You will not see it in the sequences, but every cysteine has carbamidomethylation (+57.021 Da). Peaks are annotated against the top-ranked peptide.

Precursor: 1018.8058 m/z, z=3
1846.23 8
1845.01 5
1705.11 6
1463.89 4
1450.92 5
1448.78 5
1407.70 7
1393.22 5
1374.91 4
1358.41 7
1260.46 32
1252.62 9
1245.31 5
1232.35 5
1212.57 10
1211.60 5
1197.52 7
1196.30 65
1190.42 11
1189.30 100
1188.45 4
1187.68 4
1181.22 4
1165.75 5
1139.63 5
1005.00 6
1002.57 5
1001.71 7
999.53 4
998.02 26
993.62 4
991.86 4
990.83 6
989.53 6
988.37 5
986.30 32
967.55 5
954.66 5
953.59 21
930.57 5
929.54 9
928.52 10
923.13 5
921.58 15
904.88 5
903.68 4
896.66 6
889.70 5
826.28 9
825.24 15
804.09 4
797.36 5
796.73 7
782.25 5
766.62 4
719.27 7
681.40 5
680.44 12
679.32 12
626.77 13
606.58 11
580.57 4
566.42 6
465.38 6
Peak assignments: 928.52 = y10; 1211.60 = y13 +PGE; 606.58 = y13²⁺; 825.24 = y18²⁺; 1252.62 = y27²⁺; 679.32 = b8; 1463.89 = b16; 999.53 = b22²⁺; 797.36 = y9-H2O; 953.59 = y20-H2O²⁺; 1260.46 = b14-H2O
Leading candidate: GLPGP(+15.99)P(+15.99)GAP(+15.99)GPQGFQGPPGEPGEP(+15.99)GGSGPMGPR (confidence 0.10); else GLP(+15.99)GP(+15.99)PGAP(+15.99)GPQGFQGPPGEPGEP(+15.99)GGSGPMGPR (confidence 0.10); else GLP(+15.99)GPPGAP(+15.99)GP(+15.99)QGFQGPPGEPGEP(+15.99)GGSGPMGPR (confidence 0.05); else GLPGPP(+15.99)GAP(+15.99)GP(+15.99)QGFQGPPGEPGEP(+15.99)GGSGPMGPR (confidence 0.05)

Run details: Species of origin: Mus musculus. Cleavage enzyme: trypsin. Which instrument? LTQ Orbitrap Elite. Expect fragment mass errors of up to 0.5 m/z.